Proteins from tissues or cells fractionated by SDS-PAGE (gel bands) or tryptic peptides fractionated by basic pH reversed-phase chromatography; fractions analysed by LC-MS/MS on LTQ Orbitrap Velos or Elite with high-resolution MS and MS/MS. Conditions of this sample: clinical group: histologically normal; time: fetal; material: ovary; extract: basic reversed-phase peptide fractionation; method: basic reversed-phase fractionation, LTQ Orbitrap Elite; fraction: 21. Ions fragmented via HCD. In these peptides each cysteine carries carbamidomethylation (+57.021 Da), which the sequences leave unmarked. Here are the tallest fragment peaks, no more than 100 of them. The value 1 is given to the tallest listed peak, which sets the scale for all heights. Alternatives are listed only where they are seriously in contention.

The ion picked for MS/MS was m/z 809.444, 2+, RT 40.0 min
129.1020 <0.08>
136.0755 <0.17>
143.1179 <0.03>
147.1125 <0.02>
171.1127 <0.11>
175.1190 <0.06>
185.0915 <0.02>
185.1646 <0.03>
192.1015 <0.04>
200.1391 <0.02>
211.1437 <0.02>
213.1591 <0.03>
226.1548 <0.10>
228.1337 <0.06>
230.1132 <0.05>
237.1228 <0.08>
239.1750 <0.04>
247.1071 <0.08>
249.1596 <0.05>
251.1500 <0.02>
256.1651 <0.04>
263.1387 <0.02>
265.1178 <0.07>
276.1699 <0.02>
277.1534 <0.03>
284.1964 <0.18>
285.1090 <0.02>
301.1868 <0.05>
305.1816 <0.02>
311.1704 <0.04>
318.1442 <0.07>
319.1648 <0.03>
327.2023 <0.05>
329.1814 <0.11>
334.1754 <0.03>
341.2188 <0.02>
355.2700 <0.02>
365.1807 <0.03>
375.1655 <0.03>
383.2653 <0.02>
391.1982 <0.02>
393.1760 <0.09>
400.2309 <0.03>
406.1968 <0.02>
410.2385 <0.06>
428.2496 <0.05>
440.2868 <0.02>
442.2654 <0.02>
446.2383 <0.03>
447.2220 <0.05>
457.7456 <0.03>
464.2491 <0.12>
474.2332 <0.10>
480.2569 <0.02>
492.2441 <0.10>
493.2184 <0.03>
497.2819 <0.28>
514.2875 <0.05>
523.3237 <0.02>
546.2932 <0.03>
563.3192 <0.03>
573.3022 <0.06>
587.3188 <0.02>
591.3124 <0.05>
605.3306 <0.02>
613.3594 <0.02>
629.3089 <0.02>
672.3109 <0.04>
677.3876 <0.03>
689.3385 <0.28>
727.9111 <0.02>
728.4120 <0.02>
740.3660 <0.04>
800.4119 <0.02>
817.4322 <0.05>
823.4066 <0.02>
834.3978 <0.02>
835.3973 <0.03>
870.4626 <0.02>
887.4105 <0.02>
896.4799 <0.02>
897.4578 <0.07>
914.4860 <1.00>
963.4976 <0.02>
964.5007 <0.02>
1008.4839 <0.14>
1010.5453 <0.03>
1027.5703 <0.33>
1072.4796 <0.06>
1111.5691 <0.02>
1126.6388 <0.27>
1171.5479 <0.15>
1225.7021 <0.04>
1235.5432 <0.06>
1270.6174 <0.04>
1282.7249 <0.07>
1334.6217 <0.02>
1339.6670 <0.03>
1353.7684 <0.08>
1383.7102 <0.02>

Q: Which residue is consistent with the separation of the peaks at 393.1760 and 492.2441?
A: Taking the difference yields 99.0681, in agreement with valine (V), residue mass 99.0684.

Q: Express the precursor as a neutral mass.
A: Take the m/z, subtract 1.00728, multiply what remains by 2, and you get 1616.873 Da.

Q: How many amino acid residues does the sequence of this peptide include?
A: Length: 15 residues.

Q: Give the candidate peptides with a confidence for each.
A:
#1 YTAGVVLPKPVGTCR | confident

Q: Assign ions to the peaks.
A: [(175.1190, "y1 +R"), (493.2184, "y4 +GTC"), (689.3385, "y6 +PV"), (817.4322, "y7 +K"), (914.4860, "y8 +P"), (457.7456, "y8^2+"), (1027.5703, "y9 +L"), (514.2875, "y9^2+"), (1126.6388, "y10 +V"), (1225.7021, "y11 +V"), (613.3594, "y11^2+"), (1282.7249, "y12 +G"), (1353.7684, "y13 +A"), (677.3876, "y13^2+"), (727.9111, "y14^2+ +T"), (265.1178, "b2 +YT"), (393.1760, "b4 +AG"), (492.2441, "b5 +V"), (591.3124, "b6 +V"), (672.3109, "y6-17"), (800.4119, "y7-17"), (896.4799, "y8-18"), (897.4578, "y8-17"), (1010.5453, "y9-17"), (247.1071, "b2-18"), (318.1442, "b3-18"), (375.1655, "b4-18"), (474.2332, "b5-18"), (573.3022, "b6-18"), (237.1228, "a2"), (365.1807, "a4"), (464.2491, "a5"), (563.3192, "a6"), (185.1646, "internal VL-28"), (211.1437, "internal LP"), (213.1591, "internal VL"), (226.1548, "internal PK"), (228.1337, "internal AGV"), (230.1132, "internal TAG"), (256.1651, "internal GVV"), (327.2023, "internal AGVV"), (329.1814, "internal TAGV"), (136.0755, "immonium Y"), (728.4120, "y14^2+ 13C")]